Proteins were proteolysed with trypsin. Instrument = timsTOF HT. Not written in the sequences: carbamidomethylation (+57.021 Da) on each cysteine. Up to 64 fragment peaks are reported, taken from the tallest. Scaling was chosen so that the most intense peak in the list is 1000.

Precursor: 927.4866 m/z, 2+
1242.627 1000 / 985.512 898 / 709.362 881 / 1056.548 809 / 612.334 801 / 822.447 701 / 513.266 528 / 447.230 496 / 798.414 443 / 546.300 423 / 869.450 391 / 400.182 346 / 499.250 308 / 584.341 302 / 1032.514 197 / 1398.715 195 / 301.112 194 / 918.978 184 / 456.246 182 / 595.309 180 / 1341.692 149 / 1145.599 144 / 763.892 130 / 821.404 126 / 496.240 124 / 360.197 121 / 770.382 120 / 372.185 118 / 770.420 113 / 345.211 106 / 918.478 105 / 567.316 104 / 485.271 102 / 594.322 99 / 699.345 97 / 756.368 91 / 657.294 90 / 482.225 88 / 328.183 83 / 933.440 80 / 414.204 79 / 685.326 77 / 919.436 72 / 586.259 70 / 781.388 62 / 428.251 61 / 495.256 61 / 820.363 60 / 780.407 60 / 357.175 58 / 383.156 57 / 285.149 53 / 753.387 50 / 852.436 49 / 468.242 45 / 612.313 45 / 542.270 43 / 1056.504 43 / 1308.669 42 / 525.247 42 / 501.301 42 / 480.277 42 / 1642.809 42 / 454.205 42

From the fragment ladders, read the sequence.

For the precursor at m/z 927.4866 in charge state 2+, the neutral mass is 1852.959 Da.

y series, C-terminal end first, starting from the mass of water plus a proton (19.018):
y? 360.197: +341.179 = unidentified residues
y? 447.230: +87.033 = S
y? 546.300: +99.070 = V
y? 709.362: +163.062 = Y
y? 822.447: +113.085 = L/I
y? 985.512: +163.065 = Y
y? 1056.548: +71.036 = A
y? 1242.627: +186.079 = W
y? 1341.692: +99.065 = V
y? 1398.715: +57.023 = G
Delta mass, final y ion to intact peptide (MH+): 455.25 = unidentified residues

b ions in order from the N-terminus, measured from a proton (1.007):
b? 328.183: +327.176 = unidentified residues
b? 456.246: +128.063 = Q
b? 513.266: +57.020 = G
b? 612.334: +99.068 = V
b? 798.414: +186.080 = W
b? 869.450: +71.036 = A
b? 1032.514: +163.064 = Y
b? 1145.599: +113.085 = L/I
b? 1308.669: +163.070 = Y

Reading, N- to C-terminus: <327.176>QGVWAYLYVS<341.179> (unresolved stretches are given as masses). L = Leu or Ile.

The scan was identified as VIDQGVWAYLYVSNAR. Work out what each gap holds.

- VID: calculated 327.179, observed 327.176
- NAR: calculated 341.181, observed 341.179
The peptide's calculated mass is 1852.947 Da.

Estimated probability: 99%
Ions assigned: 360.197 y3, 447.230 y4, 546.300 y5, 709.362 y6, 822.447 y7, 985.512 y8, 1056.548 y9, 1242.627 y10, 1341.692 y11, 1398.715 y12, 763.892 y13^2, 821.404 y14^2, 328.183 b3, 456.246 b4, 513.266 b5, 612.334 b6, 798.414 b7, 869.450 b8, 1032.514 b9, 1145.599 b10, 1308.669 b11, 495.256 b5-H2O, 496.240 b5-NH3, 594.322 b6-H2O, 595.309 b6-NH3, 780.407 b7-H2O, 781.388 b7-NH3, 428.251 a4, 485.271 a5, 584.341 a6, 770.420 a7, 918.478 precursor-H2O^2, 301.112 internal-DQG, 357.175 internal-IDQ, 372.185 internal-VSNA, 400.182 internal-DQGV, 918.978 precursor-H2O^2+i